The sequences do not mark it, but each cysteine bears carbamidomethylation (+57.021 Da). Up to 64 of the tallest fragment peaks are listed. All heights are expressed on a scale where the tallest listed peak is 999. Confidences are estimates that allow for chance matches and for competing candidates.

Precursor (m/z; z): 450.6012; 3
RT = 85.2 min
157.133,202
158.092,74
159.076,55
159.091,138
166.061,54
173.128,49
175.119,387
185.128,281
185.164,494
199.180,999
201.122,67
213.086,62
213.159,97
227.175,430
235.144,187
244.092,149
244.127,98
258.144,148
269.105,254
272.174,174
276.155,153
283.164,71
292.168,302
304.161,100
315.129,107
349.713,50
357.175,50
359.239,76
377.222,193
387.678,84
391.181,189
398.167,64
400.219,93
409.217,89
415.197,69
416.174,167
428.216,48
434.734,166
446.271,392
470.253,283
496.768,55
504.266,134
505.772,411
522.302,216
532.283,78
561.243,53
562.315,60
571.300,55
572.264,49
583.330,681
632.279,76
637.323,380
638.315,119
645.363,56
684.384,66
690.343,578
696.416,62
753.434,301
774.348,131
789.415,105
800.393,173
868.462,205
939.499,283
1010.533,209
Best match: LLIAADGIHSALR - confident, 99%
Mods: none
Precursor mass error: -0.7 ppm
Intensity explained: 56%
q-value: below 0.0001
Observed mass: 1348.782 Da
Stretches of unproven order: A11-L12
Fragment assignments: 157.133 (int IA-CO); 158.092 (y1-NH3+); 159.076 (int SA); 175.119 (y1+); 185.128 (int IA); 199.180 (a2+); 227.175 (b2+); 244.092 (int ADG); 283.164 (y5-H2O++); 292.168 (y5++); 315.129 (int AADG); 357.175 (int ADGI); 359.239 (y3+); 377.222 (y7++); 409.217 (int IHSA); 434.734 (y8++); 446.271 (y4+); 470.253 (y9++); 496.768 (y10-H2O++); 505.772 (y10++); 562.315 (y11++); 583.330 (y5+); 696.416 (y6+); 753.434 (y7+); 868.462 (y8+); 939.499 (y9+); 1010.533 (y10+)

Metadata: Species listed for the study: Alteromonas macleodii and Ruegeria pomeroyi DSS-3. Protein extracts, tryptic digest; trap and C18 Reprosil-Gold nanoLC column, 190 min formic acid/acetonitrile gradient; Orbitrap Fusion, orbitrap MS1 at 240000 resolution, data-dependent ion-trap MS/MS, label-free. Digested with trypsin. The measurements were made on Orbitrap Fusion.